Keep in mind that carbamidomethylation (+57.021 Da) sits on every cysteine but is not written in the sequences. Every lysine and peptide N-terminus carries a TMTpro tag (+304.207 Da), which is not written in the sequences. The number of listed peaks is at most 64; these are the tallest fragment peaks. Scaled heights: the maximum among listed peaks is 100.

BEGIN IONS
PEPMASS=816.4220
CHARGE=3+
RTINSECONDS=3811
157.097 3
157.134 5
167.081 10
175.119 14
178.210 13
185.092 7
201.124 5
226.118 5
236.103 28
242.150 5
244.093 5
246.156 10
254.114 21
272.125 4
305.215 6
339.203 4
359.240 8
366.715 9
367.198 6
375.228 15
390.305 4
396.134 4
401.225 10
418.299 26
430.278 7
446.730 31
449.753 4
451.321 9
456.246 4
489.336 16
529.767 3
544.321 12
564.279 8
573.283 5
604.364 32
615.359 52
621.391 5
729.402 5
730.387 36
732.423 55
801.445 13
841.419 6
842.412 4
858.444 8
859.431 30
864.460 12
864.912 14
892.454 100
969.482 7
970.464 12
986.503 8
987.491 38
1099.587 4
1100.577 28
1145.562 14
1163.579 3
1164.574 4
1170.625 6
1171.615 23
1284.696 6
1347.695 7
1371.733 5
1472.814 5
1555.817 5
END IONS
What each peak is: y1 +R at 175.119; y2 +A at 246.156; y3 +L at 359.240; y4 +A at 430.278; y5 +N at 544.321; y6 +A at 615.359; y7 +N[Deamidated] at 730.387; y8 +E at 859.431; y9 +Q at 987.491; y10 +I at 1100.577; y11 +A at 1171.615; y12 +L at 1284.696; y13 +S at 1371.733; y15 +PS at 1555.817; b1 +I at 418.299; b2 +A at 489.336; b3 +D at 604.364; b4 +Q at 732.423; b5 +C at 892.454; b8 +PSS at 1163.579; b10 +LA at 1347.695; y8-18 at 841.419; y9-18 at 969.482; y9-17 at 970.464; b8-18 at 1145.562; a1 at 390.305; a5 at 864.460; PS-28 internal at 157.097; PS-18 internal at 167.081; PS internal at 185.092; SL internal at 201.124; IQ internal at 242.150; DQ internal at 244.093; PSS-18 internal at 254.114; PSS internal at 272.125; PSSLA internal at 456.246; whole tag at 305.215; b8+i at 1164.574
Top candidate: IADQCPSSLAIQEN[Deamidated]ANALAR
Estimated confidence: 99%
Chemical formula: C96[13C]7H172N28[15N]2O36S | Mass error: -0.2 ppm | Matched intensity: 74% | Bond coverage: 18 of 19 | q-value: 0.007 | Protein match: Fructose-bisphosphate aldolase B (Aldob, Q91Y97) | Precursor neutral mass: 2446.244 Da | Stretches of unproven order: P6-S7

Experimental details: The material is from Mus musculus. Experimental condition: strain: 3T3-L1; material: preadipocytes; method: TMTpro labelling, no fractionation. Proteins were digested with trypsin. Note that fragmentation was by HCD.